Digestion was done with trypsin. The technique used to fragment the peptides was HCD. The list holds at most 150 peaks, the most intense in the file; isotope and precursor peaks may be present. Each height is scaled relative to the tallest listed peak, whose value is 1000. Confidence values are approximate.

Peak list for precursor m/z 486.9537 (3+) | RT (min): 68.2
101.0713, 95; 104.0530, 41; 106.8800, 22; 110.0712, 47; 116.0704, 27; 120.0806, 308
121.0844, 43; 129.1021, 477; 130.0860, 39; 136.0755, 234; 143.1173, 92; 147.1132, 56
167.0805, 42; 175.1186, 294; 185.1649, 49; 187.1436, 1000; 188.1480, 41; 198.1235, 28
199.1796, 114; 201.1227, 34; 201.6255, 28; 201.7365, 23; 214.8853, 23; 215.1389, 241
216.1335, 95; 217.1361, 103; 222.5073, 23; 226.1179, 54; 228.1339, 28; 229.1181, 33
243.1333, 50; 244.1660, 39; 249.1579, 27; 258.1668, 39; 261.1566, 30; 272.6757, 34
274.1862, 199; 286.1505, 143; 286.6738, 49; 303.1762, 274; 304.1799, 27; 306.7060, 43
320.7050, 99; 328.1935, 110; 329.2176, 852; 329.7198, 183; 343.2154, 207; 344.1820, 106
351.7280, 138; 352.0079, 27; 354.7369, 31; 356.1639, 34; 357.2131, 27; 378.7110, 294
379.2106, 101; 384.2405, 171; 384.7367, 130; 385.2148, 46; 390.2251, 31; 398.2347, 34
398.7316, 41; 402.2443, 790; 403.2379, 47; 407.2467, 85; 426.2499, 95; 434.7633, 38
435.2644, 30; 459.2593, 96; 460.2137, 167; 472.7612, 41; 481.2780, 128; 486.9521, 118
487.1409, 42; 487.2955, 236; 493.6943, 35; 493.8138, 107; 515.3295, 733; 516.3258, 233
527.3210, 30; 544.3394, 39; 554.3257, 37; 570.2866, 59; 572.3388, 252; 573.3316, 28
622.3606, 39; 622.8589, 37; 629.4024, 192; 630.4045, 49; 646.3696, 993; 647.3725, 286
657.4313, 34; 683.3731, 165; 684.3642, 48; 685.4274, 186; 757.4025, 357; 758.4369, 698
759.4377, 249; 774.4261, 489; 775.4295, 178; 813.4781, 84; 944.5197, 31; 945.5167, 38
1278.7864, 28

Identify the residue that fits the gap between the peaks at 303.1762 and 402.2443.
With a residue mass of 99.0684, valine (V) matches the gap of 99.0681.

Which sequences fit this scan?
SKKDLIQMLVQR [99%]

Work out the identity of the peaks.
* 646.3696 = y5
* 402.2443 = y3
* 515.3295 = y4
* 774.4261 = y6
* 757.4025 = y6-NH3
* 175.1186 = y1
* 647.3725 = y5 13C
* 303.1762 = y2
* 572.3388 = b5
* 343.2154 = b6++
* 685.4274 = b6
* 775.4295 = y6 13C
* 286.1505 = y2-NH3
* 481.2780 = parent-NH3+++
* 486.9521 = parent+++
* 459.2593 = b4
* 101.0713 = imm(Q)
* 216.1335 = b2
* 407.2467 = b7++
* 813.4781 = b7
* 286.6738 = b5++
* 385.2148 = y3-NH3
* 398.7316 = b7-NH3++
* 104.0530 = imm(M)
* 472.7612 = b8++
* 622.3606 = y10++
* 258.1668 = y4++
* 554.3257 = b5-H2O
* 622.8589 = y10++ 13C
* 398.2347 = b7-H2O++
* 657.4313 = a6
* 201.1227 = int(DL-CO)
* 229.1181 = int(DL)
* 944.5197 = b8
* 198.1235 = b2-H2O
* 228.1339 = int(VQ)
* 304.1799 = y2 13C
* 357.2131 = int(KDL)

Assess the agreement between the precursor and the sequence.
The theoretical value, m/z 486.9535, yields a relative error of +0.3 ppm.

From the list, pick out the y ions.
y1, y2, y3, y4, y5, y6 and y10.